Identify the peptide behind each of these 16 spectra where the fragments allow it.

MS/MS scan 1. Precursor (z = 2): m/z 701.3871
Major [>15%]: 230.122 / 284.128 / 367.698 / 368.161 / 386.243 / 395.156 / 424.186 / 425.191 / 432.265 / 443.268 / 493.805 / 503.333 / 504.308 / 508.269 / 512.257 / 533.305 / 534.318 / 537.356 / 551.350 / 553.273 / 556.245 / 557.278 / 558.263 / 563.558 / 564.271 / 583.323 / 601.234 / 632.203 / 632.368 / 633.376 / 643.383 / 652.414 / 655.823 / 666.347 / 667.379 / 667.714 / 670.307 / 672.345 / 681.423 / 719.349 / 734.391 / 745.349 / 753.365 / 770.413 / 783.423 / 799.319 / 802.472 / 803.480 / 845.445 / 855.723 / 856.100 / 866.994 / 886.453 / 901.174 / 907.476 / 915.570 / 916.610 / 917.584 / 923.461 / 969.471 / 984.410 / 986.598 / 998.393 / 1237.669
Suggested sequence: GETQALAVVTLGDK (confidence 60%)
Peak identities:
493.805: y10^2+
632.368: y6
770.413: b8
802.472: y8
915.570: y9
986.598: y10

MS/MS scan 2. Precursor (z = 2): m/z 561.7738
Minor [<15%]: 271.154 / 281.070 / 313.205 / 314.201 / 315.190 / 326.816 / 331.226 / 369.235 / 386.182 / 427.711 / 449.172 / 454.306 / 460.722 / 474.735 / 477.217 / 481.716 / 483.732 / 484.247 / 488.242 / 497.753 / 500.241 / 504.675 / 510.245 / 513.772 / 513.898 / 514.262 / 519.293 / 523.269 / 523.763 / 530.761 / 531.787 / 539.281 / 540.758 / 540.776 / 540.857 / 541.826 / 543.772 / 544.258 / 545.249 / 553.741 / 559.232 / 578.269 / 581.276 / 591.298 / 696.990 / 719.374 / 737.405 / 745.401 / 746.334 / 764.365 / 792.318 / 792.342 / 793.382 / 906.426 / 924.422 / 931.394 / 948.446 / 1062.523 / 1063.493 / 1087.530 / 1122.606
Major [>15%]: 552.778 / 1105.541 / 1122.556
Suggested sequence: RNDGYGERR (confidence 98%)
Mods: none
Intensity explained: 49%
Peak identities:
271.154: b2
314.201: y2-17
331.226: y2
386.182: b3
483.732: y8^2+
552.778: precursor-18^2+
719.374: y6-18
792.318: b7
931.394: b8-17
948.446: b8
1122.556: precursor

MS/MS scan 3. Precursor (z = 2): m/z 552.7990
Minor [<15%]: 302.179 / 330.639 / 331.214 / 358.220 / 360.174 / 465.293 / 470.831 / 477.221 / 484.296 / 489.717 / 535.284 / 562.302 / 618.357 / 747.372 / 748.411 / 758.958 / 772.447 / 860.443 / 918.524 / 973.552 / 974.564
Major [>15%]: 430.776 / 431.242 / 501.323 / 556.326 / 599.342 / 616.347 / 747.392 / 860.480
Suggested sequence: MLLMDPTKR (confidence 99%)
Mods: none
Intensity explained: 39%
Peak identities:
358.220: b3
484.296: y4-17
501.323: y4
616.347: y5
747.372: y6
860.480: y7
973.552: y8

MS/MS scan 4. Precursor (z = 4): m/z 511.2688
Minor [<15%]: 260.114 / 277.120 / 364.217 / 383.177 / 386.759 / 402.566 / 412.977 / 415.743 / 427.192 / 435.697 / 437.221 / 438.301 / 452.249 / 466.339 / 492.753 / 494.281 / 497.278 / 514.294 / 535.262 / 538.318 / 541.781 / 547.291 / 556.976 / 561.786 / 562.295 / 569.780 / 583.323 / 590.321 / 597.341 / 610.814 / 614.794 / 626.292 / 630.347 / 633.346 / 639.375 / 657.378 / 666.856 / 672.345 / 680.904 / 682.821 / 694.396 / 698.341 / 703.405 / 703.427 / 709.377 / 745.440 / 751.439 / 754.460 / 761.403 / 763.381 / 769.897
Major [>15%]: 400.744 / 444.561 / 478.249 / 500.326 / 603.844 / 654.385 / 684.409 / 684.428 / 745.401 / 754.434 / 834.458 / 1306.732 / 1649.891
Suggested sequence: EFVC(cam)TVTHRDLPSPQKK (confidence 90%)
Mods: carbamidomethylation on C4
Intensity explained: 22%
Peak identities:
277.120: b2
402.566: y10^3+
500.326: y4
684.409: y6
694.396: y12-18^2+
703.405: y12^2+
1306.732: y11

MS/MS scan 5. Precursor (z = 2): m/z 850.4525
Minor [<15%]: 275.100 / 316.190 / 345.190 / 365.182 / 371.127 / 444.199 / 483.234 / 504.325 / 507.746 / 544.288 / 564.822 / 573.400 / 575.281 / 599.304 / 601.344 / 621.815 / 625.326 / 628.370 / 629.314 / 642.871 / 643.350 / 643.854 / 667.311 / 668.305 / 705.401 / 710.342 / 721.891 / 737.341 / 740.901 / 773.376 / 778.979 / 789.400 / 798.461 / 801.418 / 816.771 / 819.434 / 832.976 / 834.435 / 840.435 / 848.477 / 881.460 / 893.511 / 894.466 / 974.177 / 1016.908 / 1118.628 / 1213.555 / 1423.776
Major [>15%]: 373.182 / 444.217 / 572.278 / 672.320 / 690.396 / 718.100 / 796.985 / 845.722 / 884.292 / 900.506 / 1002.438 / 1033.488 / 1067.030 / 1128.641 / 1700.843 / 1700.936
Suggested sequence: ASDVAQPLVEADIPFK (confidence 90%)
Mods: none
Intensity explained: 31%
Peak identities:
373.182: b4
444.217: b5
504.325: y4
564.822: y10^2+
572.278: b6
601.344: y5-18
625.326: int. PLVEAD
690.396: y6
705.401: y13-17^2+
801.418: y7-18
819.434: y7
881.460: b9
900.506: y8-18
1128.641: y10

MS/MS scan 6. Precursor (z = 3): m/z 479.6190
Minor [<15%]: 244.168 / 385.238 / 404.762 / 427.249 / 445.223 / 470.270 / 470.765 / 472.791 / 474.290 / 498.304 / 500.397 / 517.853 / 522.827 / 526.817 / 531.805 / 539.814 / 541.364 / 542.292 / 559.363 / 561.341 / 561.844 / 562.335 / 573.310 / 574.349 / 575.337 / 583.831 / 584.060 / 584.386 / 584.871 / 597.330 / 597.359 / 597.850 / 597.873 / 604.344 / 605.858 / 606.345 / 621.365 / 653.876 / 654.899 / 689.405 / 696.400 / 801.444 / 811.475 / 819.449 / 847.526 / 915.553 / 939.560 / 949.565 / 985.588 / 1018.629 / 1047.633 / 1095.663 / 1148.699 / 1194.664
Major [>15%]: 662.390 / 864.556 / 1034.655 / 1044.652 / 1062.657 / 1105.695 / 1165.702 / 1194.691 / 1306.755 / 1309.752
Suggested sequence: LIDRPLRPTMPK (confidence 99%)
Mods: none
Intensity explained: 45%
Peak identities:
244.168: y2
470.270: y8^2+
472.791: b8-17^2+
498.304: b4
522.827: b9-18^2+
539.814: y9-17^2+
573.310: y5
597.330: y10-17^2+
597.359: b10^2+
605.858: y10^2+
653.876: y11-17^2+
662.390: y11^2+
696.400: int. PLRPTM
847.526: b7-17
864.556: b7
939.560: y8
1034.655: a9
1044.652: b9-18
1062.657: b9
1095.663: y9
1306.755: y11-17

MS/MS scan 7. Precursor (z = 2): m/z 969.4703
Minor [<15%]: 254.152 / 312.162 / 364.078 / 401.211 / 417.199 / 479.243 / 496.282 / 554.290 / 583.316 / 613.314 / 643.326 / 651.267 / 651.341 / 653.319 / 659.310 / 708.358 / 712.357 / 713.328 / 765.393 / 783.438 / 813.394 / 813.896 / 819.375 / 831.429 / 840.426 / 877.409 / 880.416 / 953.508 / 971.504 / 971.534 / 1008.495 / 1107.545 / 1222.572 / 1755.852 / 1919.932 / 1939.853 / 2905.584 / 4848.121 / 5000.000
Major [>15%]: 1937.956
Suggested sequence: AIESISETVENNPGGHQR (confidence 60%)
Peak identities:
401.211: b4
496.282: b5-18
583.316: b6-18
651.341: y6
712.357: b7-18
813.394: b8-18
877.409: y16^2+
1107.545: y10

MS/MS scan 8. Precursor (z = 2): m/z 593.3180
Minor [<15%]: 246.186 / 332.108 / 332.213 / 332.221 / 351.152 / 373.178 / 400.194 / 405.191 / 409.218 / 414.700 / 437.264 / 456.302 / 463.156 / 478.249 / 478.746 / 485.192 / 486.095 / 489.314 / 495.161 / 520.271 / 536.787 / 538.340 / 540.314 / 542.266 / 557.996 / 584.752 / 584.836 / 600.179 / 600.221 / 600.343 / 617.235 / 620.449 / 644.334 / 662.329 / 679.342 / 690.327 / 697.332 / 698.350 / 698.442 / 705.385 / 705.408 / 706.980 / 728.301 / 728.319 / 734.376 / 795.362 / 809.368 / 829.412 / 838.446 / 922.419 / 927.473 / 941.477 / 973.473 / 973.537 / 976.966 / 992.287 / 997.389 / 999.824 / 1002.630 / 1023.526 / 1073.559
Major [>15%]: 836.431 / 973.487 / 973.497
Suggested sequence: LVHMSEDKVK (confidence 99%)
Mods: none
Intensity explained: 26%
Peak identities:
246.186: y2
332.213: b3-18
373.178: int. EDK
463.156: int. MSED
478.249: y8-18^2+
489.314: y4
520.271: b9^2+
536.787: y9^2+
600.343: y5-18
679.342: b6-18
697.332: b6
705.385: y6
836.431: y7
973.473: y8

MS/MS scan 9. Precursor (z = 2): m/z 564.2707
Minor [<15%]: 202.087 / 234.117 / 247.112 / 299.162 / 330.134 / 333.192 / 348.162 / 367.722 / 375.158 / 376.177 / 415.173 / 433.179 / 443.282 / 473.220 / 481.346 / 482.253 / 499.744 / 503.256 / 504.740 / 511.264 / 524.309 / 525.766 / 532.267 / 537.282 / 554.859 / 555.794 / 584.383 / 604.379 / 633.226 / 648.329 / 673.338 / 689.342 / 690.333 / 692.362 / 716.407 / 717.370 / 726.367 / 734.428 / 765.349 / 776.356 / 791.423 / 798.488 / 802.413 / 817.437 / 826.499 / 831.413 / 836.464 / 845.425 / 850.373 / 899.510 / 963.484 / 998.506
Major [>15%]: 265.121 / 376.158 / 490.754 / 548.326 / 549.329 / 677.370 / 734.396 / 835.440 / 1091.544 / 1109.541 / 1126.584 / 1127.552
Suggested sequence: EYTGESKWK (confidence 99%)
Mods: none
Intensity explained: 46%
Peak identities:
265.121: a2
333.192: y2
375.158: int. TGES
376.158: b3-18
433.179: b4-18
443.282: y3-18
490.754: y8-18^2+
548.326: y4
677.370: y5
717.370: y6-17
734.396: y6
817.437: y7-18
835.440: y7
998.506: y8
1127.552: precursor

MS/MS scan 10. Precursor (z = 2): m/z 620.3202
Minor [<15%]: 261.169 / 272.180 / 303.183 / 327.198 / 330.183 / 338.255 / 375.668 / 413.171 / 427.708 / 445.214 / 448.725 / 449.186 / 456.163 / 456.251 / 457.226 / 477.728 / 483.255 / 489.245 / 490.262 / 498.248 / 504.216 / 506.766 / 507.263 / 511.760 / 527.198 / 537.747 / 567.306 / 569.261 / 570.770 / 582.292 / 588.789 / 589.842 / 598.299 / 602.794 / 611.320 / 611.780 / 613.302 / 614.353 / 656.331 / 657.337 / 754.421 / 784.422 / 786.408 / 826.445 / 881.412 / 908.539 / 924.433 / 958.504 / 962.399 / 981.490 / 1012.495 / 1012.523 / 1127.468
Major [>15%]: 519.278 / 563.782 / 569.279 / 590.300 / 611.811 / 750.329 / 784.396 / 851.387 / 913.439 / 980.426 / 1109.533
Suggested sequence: INVEQHC(cam)LAR (confidence 99%)
Mods: carbamidomethylation on C7
Intensity explained: 39%
Peak identities:
327.198: b3
456.251: b4
457.226: y7^2+
498.248: y8-17^2+
506.766: y8^2+
519.278: y4
563.782: y9^2+
611.320: precursor-18^2+
611.811: precursor-17^2+
656.331: y5
784.396: y6
881.412: b7
913.439: y7
1012.495: y8
1109.533: y9-17

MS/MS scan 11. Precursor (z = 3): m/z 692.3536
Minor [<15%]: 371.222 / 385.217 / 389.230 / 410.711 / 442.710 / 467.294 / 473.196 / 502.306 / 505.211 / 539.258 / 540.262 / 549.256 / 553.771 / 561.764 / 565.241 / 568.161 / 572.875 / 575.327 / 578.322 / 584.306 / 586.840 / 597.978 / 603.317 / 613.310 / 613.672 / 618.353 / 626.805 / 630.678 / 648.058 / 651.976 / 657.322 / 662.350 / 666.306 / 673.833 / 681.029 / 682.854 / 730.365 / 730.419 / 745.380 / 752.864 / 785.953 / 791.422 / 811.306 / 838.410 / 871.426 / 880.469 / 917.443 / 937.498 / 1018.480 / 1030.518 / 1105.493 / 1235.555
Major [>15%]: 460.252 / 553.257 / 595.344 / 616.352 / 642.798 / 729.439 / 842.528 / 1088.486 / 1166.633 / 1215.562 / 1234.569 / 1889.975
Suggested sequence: GQMSTKEVDEQILNIQNK (confidence 90%)
Mods: none
Intensity explained: 39%
Peak identities:
473.196: int. EVDE
502.306: y4
505.211: b5
553.257: b10^2+
616.352: y5
673.833: b12^2+
729.439: y6
730.365: b13^2+
842.528: y7
1088.486: b10-17
1105.493: b10
1215.562: b11-18
1889.975: y16

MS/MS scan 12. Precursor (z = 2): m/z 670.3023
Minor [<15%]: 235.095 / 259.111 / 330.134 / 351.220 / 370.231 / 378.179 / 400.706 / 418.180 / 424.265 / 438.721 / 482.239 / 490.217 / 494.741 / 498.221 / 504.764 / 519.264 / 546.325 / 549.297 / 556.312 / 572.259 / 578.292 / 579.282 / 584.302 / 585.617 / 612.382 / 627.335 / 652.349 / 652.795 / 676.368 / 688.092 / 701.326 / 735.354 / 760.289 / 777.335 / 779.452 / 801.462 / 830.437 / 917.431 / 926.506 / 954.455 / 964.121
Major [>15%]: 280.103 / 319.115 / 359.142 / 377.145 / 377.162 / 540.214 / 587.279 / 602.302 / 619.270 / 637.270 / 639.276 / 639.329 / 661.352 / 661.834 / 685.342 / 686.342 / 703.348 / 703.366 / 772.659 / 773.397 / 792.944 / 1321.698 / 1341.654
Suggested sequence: TLATC(cam)GVPYPTC(cam) (confidence 90%)
Mods: carbamidomethylation on C5 and carbamidomethylation on C12
Intensity explained: 13%
Peak identities:
359.142: y3-18
377.145: y3
540.214: y4
637.270: y5
685.342: b7-18
703.348: b7

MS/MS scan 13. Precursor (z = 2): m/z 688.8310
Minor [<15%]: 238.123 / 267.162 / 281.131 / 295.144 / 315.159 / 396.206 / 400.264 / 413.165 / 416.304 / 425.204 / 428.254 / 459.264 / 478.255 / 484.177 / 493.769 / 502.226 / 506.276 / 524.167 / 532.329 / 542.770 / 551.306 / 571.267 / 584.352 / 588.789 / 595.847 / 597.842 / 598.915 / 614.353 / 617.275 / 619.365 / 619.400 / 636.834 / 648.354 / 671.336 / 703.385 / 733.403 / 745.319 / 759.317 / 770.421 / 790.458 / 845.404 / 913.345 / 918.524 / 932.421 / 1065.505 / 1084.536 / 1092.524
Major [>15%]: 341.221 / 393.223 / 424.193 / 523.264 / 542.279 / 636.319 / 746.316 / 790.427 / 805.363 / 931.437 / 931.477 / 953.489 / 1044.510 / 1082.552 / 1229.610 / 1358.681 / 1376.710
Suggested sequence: FFEYGNSTQRK (confidence 99%)
Mods: none
Intensity explained: 20%
Peak identities:
295.144: b2
424.193: b3
532.329: y4
619.365: y5
733.403: y6
790.427: y7
953.489: y8
1065.505: y9-17
1082.552: y9
1229.610: y10

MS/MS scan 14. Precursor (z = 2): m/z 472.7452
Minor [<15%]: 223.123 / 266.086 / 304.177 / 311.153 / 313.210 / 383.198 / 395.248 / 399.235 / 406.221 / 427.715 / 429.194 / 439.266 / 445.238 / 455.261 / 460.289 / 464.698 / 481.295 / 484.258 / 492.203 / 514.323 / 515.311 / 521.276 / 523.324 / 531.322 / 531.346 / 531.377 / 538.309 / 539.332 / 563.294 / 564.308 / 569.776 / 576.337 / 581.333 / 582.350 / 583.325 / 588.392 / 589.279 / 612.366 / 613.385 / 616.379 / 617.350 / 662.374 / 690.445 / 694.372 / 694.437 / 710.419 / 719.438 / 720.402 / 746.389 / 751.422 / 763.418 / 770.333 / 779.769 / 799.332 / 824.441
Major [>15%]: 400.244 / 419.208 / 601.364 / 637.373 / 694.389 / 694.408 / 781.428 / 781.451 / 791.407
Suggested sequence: YSGVRVTY (confidence 99%)
Mods: none
Intensity explained: 36%
Peak identities:
521.276: y4-17
538.309: y4
563.294: b5
637.373: y5
662.374: b6
694.389: y6
746.389: b7-17
763.418: b7
781.428: y7

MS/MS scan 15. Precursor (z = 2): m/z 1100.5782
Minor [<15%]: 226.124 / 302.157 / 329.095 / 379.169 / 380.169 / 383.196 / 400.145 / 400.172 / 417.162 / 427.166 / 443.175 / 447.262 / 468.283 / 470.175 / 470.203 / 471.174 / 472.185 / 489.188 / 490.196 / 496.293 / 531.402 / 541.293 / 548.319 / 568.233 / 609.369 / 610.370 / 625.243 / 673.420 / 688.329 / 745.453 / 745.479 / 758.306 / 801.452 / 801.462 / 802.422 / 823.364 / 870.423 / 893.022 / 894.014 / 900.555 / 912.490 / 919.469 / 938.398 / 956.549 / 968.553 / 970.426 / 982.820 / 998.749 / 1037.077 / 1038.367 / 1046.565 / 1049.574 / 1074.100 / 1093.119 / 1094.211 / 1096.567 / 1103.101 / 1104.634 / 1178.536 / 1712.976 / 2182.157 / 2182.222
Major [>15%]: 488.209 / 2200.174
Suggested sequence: QC(cam)GAAPGDLILFGVGPVTSVNK (confidence 90%)
Mods: carbamidomethylation on C2
Intensity explained: 63%
Peak identities:
329.095: b3-17
417.162: b4
447.262: y4
470.175: b5-18
471.174: b5-17
488.209: b5
548.319: y5
568.233: b6-17
625.243: b7-17
801.452: y8
956.549: y20^2+
1096.567: b11
1104.634: y11
1712.976: y17
2200.174: precursor

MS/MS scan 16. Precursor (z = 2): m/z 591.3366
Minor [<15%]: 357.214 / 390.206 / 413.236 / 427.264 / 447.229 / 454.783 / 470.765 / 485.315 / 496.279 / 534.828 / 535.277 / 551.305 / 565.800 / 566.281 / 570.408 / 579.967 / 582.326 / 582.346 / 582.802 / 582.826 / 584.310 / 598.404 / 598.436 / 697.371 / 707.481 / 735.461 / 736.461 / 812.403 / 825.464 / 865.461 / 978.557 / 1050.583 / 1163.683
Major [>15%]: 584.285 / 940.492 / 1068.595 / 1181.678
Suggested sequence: IKDKIHGGEGK (confidence 99%)
Mods: none
Intensity explained: 85%
Peak identities:
357.214: b3
390.206: y4
413.236: y8^2+
447.229: y5
485.315: b4
566.281: y6-18
570.408: a5
582.326: precursor-18^2+
582.826: precursor-17^2+
584.285: y6
598.404: b5
697.371: y7
735.461: b6
825.464: y8
940.492: y9
978.557: b9
1050.583: y10-18
1068.595: y10
1181.678: precursor

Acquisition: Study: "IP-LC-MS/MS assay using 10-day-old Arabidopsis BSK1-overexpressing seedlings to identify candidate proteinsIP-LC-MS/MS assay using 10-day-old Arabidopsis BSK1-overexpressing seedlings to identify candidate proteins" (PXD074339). Sampled organism(s): Arabidopsis thaliana. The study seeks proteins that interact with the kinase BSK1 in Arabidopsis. The sample: material: seedlings; time: 10 days; extract: anti-GFP immunoprecipitation. Protease used: trypsin. Peptides were fragmented with CID and the spectra were recorded on timsTOF Pro.